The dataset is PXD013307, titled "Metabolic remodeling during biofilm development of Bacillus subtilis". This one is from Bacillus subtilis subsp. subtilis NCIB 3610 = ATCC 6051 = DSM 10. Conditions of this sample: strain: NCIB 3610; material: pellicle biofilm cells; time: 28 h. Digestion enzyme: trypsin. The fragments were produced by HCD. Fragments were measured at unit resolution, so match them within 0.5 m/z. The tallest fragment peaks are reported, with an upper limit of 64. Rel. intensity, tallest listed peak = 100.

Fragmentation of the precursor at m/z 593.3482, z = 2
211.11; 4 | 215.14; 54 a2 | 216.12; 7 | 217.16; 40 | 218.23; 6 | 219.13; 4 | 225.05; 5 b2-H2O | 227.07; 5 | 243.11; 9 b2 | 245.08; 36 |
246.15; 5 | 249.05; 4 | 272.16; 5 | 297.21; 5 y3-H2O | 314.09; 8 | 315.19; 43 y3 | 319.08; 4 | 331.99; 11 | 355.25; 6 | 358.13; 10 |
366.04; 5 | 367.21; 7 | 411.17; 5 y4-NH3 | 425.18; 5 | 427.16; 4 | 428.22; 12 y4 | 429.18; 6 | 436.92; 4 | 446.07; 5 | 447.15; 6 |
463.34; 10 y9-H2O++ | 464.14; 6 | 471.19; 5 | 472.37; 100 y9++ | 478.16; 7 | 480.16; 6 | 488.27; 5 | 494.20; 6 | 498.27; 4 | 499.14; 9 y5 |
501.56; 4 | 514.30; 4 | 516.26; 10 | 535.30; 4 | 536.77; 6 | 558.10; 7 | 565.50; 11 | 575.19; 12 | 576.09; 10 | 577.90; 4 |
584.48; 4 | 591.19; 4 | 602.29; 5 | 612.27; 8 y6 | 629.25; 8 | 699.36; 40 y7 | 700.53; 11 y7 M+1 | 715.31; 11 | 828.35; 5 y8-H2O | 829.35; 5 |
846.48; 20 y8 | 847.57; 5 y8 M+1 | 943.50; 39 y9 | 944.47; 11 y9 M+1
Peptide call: EIPFSLALPAK (99%)
Modified residues: none
Chemical formula: C57H92N12O15
Calculated monoisotopic mass: 1184.6805 Da
Precursor error: +1.1 ppm
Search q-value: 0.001
From protein: ATP-dependent helicase/nuclease subunit A (addA, P23478)
Residues: 1129-1139
Organism: Bacillus subtilis
Measured neutral mass: 1184.682 Da